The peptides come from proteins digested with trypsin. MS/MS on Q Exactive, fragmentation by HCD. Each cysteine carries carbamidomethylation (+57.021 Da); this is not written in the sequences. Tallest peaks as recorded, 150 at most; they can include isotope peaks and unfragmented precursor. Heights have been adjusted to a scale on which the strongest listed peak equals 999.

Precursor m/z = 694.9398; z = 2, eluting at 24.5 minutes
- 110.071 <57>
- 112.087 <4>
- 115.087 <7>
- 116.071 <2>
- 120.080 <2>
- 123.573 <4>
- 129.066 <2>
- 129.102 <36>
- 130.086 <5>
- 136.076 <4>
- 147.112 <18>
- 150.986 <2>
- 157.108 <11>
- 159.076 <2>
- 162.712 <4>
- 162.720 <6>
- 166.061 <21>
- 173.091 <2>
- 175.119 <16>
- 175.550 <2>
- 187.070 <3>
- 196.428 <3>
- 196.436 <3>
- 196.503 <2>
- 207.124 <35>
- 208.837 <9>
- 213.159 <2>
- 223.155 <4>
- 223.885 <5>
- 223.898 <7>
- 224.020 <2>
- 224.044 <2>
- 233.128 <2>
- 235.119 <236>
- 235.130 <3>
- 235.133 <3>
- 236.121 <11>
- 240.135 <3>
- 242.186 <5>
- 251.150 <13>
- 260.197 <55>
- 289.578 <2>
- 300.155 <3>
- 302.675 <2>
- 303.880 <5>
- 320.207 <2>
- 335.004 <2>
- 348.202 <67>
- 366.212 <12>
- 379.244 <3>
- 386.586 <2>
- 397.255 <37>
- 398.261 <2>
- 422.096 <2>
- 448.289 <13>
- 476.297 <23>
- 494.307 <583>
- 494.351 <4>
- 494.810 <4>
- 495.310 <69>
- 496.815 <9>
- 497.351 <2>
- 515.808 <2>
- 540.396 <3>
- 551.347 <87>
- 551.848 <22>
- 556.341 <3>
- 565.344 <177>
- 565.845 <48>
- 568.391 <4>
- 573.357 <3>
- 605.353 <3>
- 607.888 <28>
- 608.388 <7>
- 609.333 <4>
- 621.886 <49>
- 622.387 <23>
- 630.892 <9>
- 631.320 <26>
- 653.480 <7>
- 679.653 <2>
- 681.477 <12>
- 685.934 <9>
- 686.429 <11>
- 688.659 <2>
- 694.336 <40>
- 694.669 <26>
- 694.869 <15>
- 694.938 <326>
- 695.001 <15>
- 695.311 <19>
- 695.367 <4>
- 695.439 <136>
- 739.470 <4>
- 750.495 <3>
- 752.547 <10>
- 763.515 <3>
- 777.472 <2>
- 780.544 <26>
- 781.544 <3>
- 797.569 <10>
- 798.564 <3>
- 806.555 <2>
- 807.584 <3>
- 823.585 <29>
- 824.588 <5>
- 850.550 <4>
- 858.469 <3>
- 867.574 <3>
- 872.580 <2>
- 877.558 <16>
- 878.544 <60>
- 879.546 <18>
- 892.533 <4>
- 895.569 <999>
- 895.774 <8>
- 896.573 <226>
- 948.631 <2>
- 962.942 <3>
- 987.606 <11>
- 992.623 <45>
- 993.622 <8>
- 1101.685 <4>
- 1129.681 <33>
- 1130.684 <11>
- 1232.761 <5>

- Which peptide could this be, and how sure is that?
  RKLVAIVDPHIK
Conf.: very high, 99%

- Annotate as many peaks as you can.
  H immonium	110.071
R-NH3 immonium	112.087
y1-H2O	129.102
y1-NH3	130.086
y1	147.112
int. PH-CO	207.124
int. LV	213.159
int. HI-CO	223.155
int. PH	235.119
int. PH M+1	236.121
y2-H2O	242.186
int. HI	251.150
y2	260.197
int. PHI	348.202
y3-H2O	379.244
y3	397.255
y3 M+1	398.261
b8^2+	448.289
y4-H2O	476.297
y4	494.307
y4 M+1	495.310
b9^2+	496.815
b4	497.351
a5	540.396
b10-H2O^2+	556.341
b10^2+	565.344
b10^2+ M+1	565.845
b5	568.391
y11-H2O^2+	607.888
y11-H2O^2+ M+1	608.388
y5	609.333
b11^2+	621.886
b11^2+ M+1	622.387
a6	653.480
b6	681.477
p-H2O^2+	685.934
p-NH3^2+	686.429
p^2+	694.938
a7	752.547
b7-NH3	763.515
b7	780.544
b7 M+1	781.544
a8	867.574
b8-H2O	877.558
b8-NH3	878.544
b8-NH3 M+1	879.546
b8	895.569
b8 M+1	896.573
b9	992.623
b9 M+1	993.622
a10	1101.685
b10	1129.681
b10 M+1	1130.684
y11	1232.761

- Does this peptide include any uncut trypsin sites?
  The sequence shows 2: after R1 and K2.

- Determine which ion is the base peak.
  m/z: 895.569 | Ion: b8 | Description: the first 8 residues (RKLVAIVD), charge 1+

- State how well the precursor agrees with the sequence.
  The mass error is -0.9 ppm, as the calculated m/z is 694.9405.

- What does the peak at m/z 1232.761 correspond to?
  m/z 1232.761: y11, the last 11 residues (KLVAIVDPHIK), charge 1+.